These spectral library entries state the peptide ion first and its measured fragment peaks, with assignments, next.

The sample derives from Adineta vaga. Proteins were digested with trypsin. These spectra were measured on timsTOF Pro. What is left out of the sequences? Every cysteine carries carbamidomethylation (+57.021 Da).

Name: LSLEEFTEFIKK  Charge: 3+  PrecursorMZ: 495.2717
249.124 : 15 [int FT]
253.163 : 23
257.196 : 19 [y2-H2O]
259.073 : 16
275.207 : 24 [y2]
324.198 : 11
328.145 : 11
330.175 : 12
346.202 : 15
360.177 : 16
374.183 : 18
377.216 : 12
378.167 : 44 [int EFT]
388.291 : 19 [y3]
390.206 : 12 [int EFI]
407.167 : 17
443.250 : 18 [b4]
455.283 : 14
456.764 : 30 [y7(2+)]
459.212 : 13 [int SLEE]
465.203 : 22
471.164 : 14
474.215 : 12
475.290 : 12
486.674 : 15
489.202 : 32
491.250 : 14 [int TEFI]
500.182 : 18
512.779 : 18 [y8-NH3(2+)]
521.280 : 12 [y8(2+)]
535.364 : 79 [y4]
538.751 : 18
547.212 : 16
559.265 : 18
567.801 : 13
568.293 : 22
572.302 : 12 [b5]
576.800 : 31 [y9-H2O(2+)]
577.813 : 16
583.879 : 18
585.809 : 14 [y9(2+)]
586.308 : 27
602.290 : 12
609.262 : 12
633.192 : 13
633.847 : 18 [y10-NH3(2+)]
642.349 : 25 [y10(2+)]
645.934 : 12
646.402 : 19 [y5-H2O]
662.307 : 12
664.397 : 32 [y5]
673.285 : 12
676.858 : 22 [y11-H2O(2+)]
685.868 : 56 [y11(2+)]
744.666 : 13
750.280 : 13
756.322 : 15
765.454 : 83 [y6]
912.522 : 100 [y7]
996.448 : 15
1024.536 : 13 [y8-NH3]
1041.567 : 78 [y8]
1065.441 : 14
1170.600 : 29 [y9]
Reliability: confident

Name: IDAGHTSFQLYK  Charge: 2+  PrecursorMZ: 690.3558
310.177 : 21 [y2]
348.706 : 10
384.155 : 10
397.216 : 11
401.179 : 8
406.214 : 21
417.178 : 18
424.266 : 9
466.243 : 29 [a5]
479.229 : 17 [b9(2+)]
482.199 : 8
494.234 : 37 [b5]
497.242 : 7
508.188 : 7
512.269 : 8 [y8(2+)]
522.267 : 16
532.275 : 10
535.763 : 9 [b10(2+)]
540.782 : 16 [y9(2+)]
567.288 : 13 [y10-H2O(2+)]
569.279 : 7
570.269 : 21
576.296 : 57 [y10(2+)]
595.285 : 25 [b6]
596.300 : 10
599.358 : 22
600.347 : 13
617.824 : 8
625.818 : 9
625.835 : 26
627.347 : 100
633.812 : 44 [y11(2+)]
644.853 : 16
654.319 : 8
664.309 : 19 [b7-H2O]
681.349 : 78 [parent-H2O(2+)]
682.336 : 59
711.325 : 9
729.335 : 13
753.362 : 50
783.440 : 8
785.423 : 27 [y6]
793.422 : 23
801.390 : 9 [a8]
811.377 : 18 [b8-H2O]
811.431 : 29
829.384 : 10 [b8]
844.356 : 9
866.444 : 8
886.466 : 52 [y7]
946.499 : 21
957.435 : 61 [b9]
974.496 : 44
1024.537 : 15
1025.527 : 8
1043.518 : 27
1070.522 : 27 [b10]
1106.512 : 8
1106.545 : 13
1107.538 : 14
1134.527 : 47
1205.609 : 9
1206.592 : 10
1233.603 : 12 [b11]
Reliability: confident